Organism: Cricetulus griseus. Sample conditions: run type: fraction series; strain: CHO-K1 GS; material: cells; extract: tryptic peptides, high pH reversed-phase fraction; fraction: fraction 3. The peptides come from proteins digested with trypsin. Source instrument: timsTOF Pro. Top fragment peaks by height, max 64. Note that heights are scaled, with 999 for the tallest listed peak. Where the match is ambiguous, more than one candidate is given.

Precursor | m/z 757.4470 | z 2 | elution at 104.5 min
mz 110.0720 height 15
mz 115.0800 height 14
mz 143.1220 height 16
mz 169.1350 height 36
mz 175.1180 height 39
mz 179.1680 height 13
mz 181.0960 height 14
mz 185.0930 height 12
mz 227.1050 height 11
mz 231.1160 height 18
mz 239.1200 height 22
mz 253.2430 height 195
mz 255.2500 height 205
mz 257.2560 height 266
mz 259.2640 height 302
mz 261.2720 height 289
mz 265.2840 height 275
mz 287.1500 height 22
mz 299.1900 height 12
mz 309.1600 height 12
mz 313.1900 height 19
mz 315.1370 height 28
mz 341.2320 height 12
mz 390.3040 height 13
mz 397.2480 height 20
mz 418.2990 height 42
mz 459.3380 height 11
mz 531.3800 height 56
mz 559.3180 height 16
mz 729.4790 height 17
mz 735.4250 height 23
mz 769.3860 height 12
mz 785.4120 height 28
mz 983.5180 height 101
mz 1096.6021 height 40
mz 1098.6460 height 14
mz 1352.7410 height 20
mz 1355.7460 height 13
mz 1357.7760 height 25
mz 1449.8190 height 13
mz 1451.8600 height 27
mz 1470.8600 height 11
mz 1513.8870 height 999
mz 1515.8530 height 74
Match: (tmtpro)-LLPTPESPVTR (leaning, 80%) / something else (doubtful, 20%)
Identified fragments:
y1	175.1180
y5	559.3180
y7	785.4120
y9	983.5180
y10	1096.6021
b1	418.2990
b2	531.3800
b4	729.4790
a1	390.3040
precursor	1513.8870